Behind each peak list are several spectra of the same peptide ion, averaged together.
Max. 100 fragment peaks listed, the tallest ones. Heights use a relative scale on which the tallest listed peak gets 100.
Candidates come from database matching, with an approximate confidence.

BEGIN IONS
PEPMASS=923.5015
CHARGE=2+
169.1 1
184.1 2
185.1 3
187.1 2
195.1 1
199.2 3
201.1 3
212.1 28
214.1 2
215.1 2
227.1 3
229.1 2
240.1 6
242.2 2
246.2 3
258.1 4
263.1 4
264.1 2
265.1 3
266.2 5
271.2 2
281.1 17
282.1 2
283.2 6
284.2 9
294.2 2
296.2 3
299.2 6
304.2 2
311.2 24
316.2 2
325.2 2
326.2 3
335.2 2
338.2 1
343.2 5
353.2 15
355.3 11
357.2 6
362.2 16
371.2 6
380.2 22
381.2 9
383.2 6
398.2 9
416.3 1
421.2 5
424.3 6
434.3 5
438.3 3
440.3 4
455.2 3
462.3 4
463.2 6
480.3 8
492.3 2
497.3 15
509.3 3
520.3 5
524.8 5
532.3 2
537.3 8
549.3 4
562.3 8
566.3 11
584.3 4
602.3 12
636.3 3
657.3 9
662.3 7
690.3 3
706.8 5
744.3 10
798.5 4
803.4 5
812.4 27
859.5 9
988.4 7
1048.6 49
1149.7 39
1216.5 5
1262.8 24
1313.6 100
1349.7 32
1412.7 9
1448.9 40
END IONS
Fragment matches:
y2: 246.2
y5: 602.3
y9: 1048.6
y9++: 524.8
y10: 1149.7
y11: 1262.8
y12: 1349.7
y13: 1448.9
b2: 212.1
b3: 299.2
b4: 398.2
b5: 497.3
b6: 584.3
b8: 798.5
y2-NH3: 229.1
b2-NH3: 195.1
b3-H2O: 281.1
b4-H2O: 380.2
b5-NH3: 480.3
b6-H2O: 566.3
a2: 184.1
a3: 271.2
Possible peptides:
- NPSVVSLTPTTFNELVK (high, 99%)
Elemental formula: C83H136N20O27 | Matched intensity: 43% | Organism: Rattus norvegicus | Residues the ladder does not order: N1-P2, P9-F12, N13-L15, V16-K17

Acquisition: The sample is from Rattus norvegicus. Dissociation method: CID. Low-resolution MS/MS; allow 0.5 m/z on fragment masses.